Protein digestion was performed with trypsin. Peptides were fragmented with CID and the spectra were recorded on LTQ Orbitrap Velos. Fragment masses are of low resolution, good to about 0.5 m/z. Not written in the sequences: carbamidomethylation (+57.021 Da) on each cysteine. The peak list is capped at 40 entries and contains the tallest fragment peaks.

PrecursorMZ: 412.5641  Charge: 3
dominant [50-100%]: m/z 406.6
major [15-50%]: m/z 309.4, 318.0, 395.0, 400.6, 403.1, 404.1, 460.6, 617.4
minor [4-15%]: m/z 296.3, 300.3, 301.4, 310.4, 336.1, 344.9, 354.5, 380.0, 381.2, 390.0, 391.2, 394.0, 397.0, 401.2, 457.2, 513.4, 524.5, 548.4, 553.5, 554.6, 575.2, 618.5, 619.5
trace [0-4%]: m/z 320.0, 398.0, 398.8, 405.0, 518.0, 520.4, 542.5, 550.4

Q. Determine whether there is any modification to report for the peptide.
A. Yes. To be listed: a heavy SILAC label on K3 and a heavy SILAC label on K12.

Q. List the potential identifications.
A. STK[+6.0201]PGAAPTEHK[+6.0201]
Confidence: 0.99
Lower-ranked matches: nothing close

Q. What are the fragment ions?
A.
520.4  y_4
617.4  y_5
309.4  y_5++
344.9  y_6++
524.5  y_10++
548.4  b_6
619.5  b_7
542.5  b_11++
406.6  precursor-H2O+++
618.5  y_5 iso1